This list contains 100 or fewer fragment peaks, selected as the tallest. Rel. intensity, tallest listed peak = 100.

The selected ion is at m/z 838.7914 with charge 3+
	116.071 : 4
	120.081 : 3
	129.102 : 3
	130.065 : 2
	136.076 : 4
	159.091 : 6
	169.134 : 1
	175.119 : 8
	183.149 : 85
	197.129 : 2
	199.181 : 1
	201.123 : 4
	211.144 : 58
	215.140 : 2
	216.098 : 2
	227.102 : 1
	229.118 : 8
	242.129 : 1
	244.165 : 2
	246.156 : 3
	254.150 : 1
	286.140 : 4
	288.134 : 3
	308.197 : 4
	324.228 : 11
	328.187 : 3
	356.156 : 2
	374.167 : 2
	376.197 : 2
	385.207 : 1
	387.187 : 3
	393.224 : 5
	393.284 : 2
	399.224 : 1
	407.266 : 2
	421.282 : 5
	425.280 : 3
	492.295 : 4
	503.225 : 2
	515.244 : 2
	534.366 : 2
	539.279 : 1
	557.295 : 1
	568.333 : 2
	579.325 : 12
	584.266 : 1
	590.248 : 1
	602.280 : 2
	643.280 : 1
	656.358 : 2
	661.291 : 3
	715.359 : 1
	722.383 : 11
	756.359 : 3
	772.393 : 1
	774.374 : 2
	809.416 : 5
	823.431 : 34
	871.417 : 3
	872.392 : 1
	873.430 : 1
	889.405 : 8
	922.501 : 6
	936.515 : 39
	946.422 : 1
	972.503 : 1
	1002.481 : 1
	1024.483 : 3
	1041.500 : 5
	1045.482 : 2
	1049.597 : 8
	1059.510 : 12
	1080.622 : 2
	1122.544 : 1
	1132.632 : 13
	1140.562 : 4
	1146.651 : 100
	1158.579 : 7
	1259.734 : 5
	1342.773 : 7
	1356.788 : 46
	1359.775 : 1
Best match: WTSQSALDLGVPLPIITE(+14.02)SVFAR
Est. probability: 90%
Chemical formula: C116H184N28O34 | Intensity explained: 86% | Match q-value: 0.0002 | Protein match: 6-phosphogluconate dehydrogenase, NADP(+)-dependent, decarboxylating (gndA, P80859) | Position in protein: 265-287 | Neutral mass: 2513.352 Da
Peak assignments: y1 175.12; y2 246.16; y3 393.22; y4 492.30; y5 579.33; y6 722.38; y7 823.43; y8 936.52; y9 1049.60; y10 1146.65; y11 1259.73; y12 1356.79; b2 288.13; b4 503.23; b6 661.29; b7 774.37; b8 889.41; b9 1002.48; b10 1059.51; b11 1158.58; y3-NH3 376.20; b6-H2O 643.28; b10-H2O 1041.50; b11-H2O 1140.56; internal-VP-CO 169.13; internal-PL-CO 183.15; internal-VP 197.13; internal-LD-CO 201.12; internal-PL 211.14; internal-IT 215.14; internal-SQ 216.10; internal-LD 229.12; internal-GVP 254.15; internal-DLG 286.14; internal-PLP 308.20; internal-LPI 324.23; internal-SQSA 374.17; internal-DLGV 385.21; internal-SALD 387.19; internal-LDLG 399.22; internal-VPLP 407.27; internal-PLPI 421.28; internal-PLPII 534.37; internal-PIITE(+14.02) 568.33; F immonium 120.08; W immonium 159.09

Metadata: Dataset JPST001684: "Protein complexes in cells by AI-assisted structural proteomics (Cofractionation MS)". Biological source: Bacillus subtilis subsp. subtilis str. 168. Recorded for this sample: strain: 168. Protease used: trypsin. Note that the instrument was Q Exactive.